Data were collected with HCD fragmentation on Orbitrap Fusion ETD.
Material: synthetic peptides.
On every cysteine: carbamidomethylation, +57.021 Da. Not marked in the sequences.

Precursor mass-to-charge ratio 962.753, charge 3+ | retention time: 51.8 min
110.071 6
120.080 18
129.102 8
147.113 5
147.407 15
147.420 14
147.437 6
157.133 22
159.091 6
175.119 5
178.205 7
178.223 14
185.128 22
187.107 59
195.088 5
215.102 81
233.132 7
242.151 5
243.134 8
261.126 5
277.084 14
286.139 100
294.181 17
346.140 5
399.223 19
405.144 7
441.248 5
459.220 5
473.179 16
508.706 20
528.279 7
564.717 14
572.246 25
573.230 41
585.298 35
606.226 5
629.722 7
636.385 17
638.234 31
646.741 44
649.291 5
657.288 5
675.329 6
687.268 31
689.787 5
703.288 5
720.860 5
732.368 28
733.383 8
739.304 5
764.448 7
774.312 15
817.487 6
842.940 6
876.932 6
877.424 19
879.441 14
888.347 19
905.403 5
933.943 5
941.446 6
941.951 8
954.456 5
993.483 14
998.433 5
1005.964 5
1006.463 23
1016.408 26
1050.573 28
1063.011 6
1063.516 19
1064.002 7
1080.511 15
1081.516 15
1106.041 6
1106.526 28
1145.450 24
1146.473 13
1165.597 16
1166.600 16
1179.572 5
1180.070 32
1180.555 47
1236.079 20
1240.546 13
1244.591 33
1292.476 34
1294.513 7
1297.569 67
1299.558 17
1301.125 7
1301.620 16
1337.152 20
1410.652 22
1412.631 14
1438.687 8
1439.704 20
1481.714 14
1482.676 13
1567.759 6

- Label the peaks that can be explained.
  - 147.113: y1
- 294.181: y2
- 441.248: y3
- 528.279: y4
- 585.298: y5
- 732.368: y6
- 879.441: y7
- 993.483: y8
- 1080.511: y9
- 1240.546: y10
- 1297.569: y11
- 649.291: y11++
- 1410.652: y12
- 195.088: b2
- 473.179: b4
- 572.246: b5
- 687.268: b6
- 774.312: b7
- 888.347: b8
- 1016.408: b9
- 508.706: b9++
- 1145.450: b10
- 573.230: b10++
- 1292.476: b11
- 646.741: b11++
- 703.288: b12++
- 129.102: y1-H2O
- 564.717: b10-NH3++
- 638.234: b11-NH3++
- 242.151: int(ALG)
- 405.144: int(QEM[Oxidation])
- 110.071: imm H
- 120.080: imm F
- 733.383: y6 isotope
- 1081.516: y9 isotope

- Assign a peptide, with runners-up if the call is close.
  HGYDVDSNQEM[Oxidation]IALGCSNFFGSFFK
Certainty: high, 99%

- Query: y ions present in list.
  y1, y2, y3, y4, y5, y6, y7, y8, y9, y10, y11 and y12.

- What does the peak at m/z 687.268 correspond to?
  Ion b6 is the peak at m/z 687.268: the first 6 residues (HGYDVD), charge 1+.

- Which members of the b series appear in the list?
  b2, b4, b5, b6, b7, b8, b9, b10, b11 and b12.